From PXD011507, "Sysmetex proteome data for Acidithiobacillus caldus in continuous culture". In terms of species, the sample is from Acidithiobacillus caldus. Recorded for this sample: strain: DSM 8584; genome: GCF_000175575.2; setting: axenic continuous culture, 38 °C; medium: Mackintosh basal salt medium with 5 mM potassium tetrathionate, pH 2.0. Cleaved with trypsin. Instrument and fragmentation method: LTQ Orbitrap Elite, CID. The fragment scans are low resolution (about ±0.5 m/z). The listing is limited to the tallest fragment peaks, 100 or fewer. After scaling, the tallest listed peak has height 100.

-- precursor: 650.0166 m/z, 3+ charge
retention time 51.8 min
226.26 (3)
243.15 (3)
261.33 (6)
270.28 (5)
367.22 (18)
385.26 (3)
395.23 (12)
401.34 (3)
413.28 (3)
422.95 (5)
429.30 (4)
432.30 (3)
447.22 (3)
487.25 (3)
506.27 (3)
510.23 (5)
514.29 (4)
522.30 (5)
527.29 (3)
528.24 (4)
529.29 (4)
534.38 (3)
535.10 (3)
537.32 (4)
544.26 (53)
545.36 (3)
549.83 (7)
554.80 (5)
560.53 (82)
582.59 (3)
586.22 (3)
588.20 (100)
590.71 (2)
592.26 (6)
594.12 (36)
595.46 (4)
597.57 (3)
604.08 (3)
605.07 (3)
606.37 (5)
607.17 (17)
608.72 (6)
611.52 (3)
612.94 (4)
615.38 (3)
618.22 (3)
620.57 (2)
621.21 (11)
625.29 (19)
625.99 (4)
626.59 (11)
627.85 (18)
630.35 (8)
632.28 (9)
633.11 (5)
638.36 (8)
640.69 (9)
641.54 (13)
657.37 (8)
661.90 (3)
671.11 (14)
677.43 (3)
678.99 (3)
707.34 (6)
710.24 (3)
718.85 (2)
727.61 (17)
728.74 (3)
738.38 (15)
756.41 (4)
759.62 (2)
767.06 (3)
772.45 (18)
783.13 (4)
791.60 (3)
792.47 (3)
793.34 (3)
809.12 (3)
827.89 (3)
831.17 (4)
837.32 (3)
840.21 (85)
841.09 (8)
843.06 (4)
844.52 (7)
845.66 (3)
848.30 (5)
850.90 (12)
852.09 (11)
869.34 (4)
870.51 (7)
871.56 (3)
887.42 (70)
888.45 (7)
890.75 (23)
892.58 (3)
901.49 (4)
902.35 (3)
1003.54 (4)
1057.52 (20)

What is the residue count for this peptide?
The peptide is 19 residues long.

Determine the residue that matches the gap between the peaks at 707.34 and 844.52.
For a gap of 137.18, the match is histidine (H), with residue mass 137.06.

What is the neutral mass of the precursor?
Neutral mass = 3 × (m/z − 1.00728) = 1947.028 Da.

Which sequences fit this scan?
APTPQLSPAQLHDFAGAVK
ID confidence: very strong, 99%

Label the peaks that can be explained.
588.20: y17-H2O+++
840.21: y16++
560.53: y16+++
594.12: y17+++
890.75: y17++
367.22: b4
727.61: y14++
671.11: y13++
621.21: b12++
626.59: y18+++
844.52: y8
592.26: y6
707.34: y7
270.28: b3
845.66: y8 isotope
792.47: b8

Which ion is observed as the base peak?
m/z 588.20 represents y17-H2O+++, namely the last 17 residues (TPQLSPAQLHDFAGAVK), charge 3+ after loss of water.